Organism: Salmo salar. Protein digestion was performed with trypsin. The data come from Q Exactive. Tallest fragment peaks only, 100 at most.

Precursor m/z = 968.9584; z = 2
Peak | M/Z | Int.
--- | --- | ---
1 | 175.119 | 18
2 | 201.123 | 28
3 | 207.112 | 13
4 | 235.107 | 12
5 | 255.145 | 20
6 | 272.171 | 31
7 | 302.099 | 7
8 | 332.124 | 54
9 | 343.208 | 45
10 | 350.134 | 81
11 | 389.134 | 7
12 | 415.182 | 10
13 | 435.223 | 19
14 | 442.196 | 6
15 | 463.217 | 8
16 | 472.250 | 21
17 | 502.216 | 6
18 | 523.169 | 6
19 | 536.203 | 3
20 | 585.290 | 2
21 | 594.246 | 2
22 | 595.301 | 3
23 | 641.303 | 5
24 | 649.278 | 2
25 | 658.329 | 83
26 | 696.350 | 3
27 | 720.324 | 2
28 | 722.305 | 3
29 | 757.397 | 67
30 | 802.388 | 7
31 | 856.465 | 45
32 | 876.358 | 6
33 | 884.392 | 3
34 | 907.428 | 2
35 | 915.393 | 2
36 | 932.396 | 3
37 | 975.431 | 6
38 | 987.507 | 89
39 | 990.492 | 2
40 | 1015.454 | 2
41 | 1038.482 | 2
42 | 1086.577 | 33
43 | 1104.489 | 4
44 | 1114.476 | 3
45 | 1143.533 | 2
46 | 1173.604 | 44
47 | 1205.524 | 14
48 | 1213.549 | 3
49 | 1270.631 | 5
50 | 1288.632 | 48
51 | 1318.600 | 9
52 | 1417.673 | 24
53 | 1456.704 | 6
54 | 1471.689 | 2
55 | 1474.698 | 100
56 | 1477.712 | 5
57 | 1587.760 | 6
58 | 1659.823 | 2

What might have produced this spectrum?
FSDIGEDSVMVVWEAPR, 0.99

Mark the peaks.
y13 = 1474.698, y8 = 987.507, y5 = 658.329, b3 = 350.134, y6 = 757.397, b3-H2O = 332.124, y11 = 1288.632, y3 = 343.208, y7 = 856.465, y10 = 1173.604, y9 = 1086.577, y2 = 272.171, y12 = 1417.673, y4 = 472.250, y2-NH3 = 255.145, a4 = 435.223, y1 = 175.119, a2 = 207.112, b2 = 235.107, internal-DIGE = 415.182, b4 = 463.217, internal-GED = 302.099, y11-H2O = 1270.631, y5-NH3 = 641.303, b9-H2O = 932.396, b6 = 649.278

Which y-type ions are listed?
y1, y2, y3, y4, y5, y6, y7, y8, y9, y10, y11, y12 and y13.

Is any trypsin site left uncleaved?
Count: 0.

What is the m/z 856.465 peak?
The signal at m/z 856.465 is annotated y7: the last 7 residues (VVWEAPR), charge 1+.

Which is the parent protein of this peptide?
Fibronectin (LOC106593628, A0ABM3D587), residues 1014 to 1030 (not unique: other genes encoding it, 1).